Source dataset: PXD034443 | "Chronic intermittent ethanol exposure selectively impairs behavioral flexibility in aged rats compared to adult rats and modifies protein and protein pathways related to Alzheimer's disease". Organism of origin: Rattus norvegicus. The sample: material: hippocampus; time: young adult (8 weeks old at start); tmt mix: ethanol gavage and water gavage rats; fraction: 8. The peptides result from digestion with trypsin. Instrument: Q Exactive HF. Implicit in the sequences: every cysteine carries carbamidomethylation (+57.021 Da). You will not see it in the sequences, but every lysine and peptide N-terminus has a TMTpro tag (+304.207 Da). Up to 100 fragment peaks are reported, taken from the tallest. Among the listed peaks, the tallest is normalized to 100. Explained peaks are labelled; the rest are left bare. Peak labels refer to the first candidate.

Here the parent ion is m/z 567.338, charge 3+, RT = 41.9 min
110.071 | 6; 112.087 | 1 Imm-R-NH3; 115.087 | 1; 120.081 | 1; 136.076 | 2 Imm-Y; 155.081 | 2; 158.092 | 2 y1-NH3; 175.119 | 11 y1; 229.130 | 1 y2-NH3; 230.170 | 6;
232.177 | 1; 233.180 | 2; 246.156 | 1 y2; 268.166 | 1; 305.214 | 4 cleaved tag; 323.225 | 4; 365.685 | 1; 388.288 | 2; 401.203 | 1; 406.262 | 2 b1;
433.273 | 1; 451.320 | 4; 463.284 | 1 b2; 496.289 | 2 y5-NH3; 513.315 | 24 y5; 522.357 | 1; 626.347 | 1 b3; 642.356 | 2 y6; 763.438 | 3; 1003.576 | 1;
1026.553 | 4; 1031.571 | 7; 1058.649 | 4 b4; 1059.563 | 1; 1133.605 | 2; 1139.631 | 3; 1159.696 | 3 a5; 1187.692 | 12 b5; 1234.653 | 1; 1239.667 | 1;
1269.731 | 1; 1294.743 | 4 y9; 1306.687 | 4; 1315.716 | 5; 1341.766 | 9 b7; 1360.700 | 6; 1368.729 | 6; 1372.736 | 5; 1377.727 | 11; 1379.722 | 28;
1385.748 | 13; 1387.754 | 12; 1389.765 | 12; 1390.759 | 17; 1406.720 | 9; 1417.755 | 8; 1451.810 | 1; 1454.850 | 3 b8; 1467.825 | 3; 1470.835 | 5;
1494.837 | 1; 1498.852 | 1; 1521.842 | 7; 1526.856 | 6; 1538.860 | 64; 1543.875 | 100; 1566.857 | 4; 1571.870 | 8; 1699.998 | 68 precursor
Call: TGYKEPGIAR
Confidence: almost certain, 99%
Close rivals: none
Elemental formula: C64[13C]14H128N16[15N]4O21; Calculated mass: 1698.9914 Da; Matched intensity: 29%; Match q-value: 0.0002; Residues whose order the peaks leave open: P6-G7